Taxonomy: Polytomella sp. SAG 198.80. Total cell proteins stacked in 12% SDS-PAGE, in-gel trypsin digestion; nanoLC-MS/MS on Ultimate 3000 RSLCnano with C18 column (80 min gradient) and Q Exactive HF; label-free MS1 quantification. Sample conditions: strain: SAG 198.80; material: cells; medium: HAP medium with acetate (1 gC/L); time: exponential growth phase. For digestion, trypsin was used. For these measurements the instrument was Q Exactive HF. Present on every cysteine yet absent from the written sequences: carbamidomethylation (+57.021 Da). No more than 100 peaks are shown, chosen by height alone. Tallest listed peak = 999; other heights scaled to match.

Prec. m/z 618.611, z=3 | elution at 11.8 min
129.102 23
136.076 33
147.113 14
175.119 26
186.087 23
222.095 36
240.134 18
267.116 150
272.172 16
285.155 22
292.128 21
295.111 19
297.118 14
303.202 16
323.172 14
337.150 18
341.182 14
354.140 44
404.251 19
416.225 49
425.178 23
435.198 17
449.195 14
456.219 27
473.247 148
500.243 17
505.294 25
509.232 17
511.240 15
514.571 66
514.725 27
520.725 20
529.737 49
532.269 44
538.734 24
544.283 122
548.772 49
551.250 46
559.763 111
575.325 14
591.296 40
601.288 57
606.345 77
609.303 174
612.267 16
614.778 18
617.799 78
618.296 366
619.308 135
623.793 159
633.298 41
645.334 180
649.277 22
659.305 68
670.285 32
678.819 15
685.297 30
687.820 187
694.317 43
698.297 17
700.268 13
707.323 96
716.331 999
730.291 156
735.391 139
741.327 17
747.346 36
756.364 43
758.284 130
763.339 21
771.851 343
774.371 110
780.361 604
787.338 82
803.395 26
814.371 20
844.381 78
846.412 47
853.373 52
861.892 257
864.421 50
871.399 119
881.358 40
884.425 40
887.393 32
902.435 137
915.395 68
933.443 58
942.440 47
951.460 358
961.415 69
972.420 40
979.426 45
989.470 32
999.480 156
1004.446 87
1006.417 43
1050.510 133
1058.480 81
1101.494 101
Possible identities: none found